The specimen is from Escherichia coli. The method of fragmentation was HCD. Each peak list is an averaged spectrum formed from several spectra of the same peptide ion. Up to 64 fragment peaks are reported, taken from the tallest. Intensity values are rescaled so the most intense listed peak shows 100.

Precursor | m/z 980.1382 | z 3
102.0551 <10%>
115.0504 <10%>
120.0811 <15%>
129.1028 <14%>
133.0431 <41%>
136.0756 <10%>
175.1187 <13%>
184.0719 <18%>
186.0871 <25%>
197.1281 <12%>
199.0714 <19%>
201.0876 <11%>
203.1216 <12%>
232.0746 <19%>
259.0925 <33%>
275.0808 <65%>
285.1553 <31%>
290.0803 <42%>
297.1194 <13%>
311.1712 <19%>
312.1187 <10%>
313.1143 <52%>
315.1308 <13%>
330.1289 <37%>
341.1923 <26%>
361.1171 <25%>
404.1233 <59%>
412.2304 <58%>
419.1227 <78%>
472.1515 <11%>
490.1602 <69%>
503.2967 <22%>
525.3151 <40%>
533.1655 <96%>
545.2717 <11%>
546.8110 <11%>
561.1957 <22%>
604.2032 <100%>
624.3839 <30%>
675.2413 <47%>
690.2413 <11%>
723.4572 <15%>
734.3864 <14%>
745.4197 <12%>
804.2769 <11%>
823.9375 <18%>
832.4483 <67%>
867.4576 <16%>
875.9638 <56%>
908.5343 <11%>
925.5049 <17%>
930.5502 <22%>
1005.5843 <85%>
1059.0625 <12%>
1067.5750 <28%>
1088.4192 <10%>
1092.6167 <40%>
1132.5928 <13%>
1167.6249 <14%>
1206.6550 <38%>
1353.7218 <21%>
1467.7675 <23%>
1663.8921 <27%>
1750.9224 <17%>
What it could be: {"AC(+57.02)EEAAE(+43.99)GQVVSPVNFNSPGQVVIAGHK": "98%"}
PTMs: carbamidomethylation on C2 and carboxylation on E7 | Calculated monoisotopic mass: 2937.3927 Da | Protein match: Malonyl CoA-acyl carrier protein transacylase (fabD, P0AAI9) | Order not shown by the fragments: A1-C2, A6-E7, G8-V10, P13-V14, G20-Q21, G26-K28
Matched peaks: 102.0551 = E immonium | 120.0811 = F immonium | 129.1028 = y1-H2O | 133.0431 = C(cam) immonium | 186.0871 = int GQ | 197.1281 = int PV | 201.0876 = int EA | 232.0746 = b2 | 259.0925 = int EE | 285.1553 = int GQV | 290.0803 = int C(+57.02)E | 311.1712 = int PVN | 312.1187 = int EEA-H2O | 330.1289 = int EEA | 341.1923 = y3 | 361.1171 = b3 | 412.2304 = y4 | 419.1227 = int C(+57.02)EE | 472.1515 = b4-H2O | 490.1602 = b4 | 503.2967 = y10++ | 525.3151 = y5 | 546.8110 = y11++ | 561.1957 = b5 | 624.3839 = y6 | 723.4572 = y7 | 734.3864 = y14++ | 823.9375 = y16-NH3++ | 832.4483 = y16++ | 867.4576 = y17-NH3++ | 875.9638 = y17++ | 908.5343 = y9 | 925.5049 = y18++ | 1005.5843 = y10 | 1059.0625 = y21-NH3++ | 1067.5750 = y21++ | 1092.6167 = y11 | 1206.6550 = y12 | 1353.7218 = y13 | 1467.7675 = y14 | 1663.8921 = y16 | 1750.9224 = y17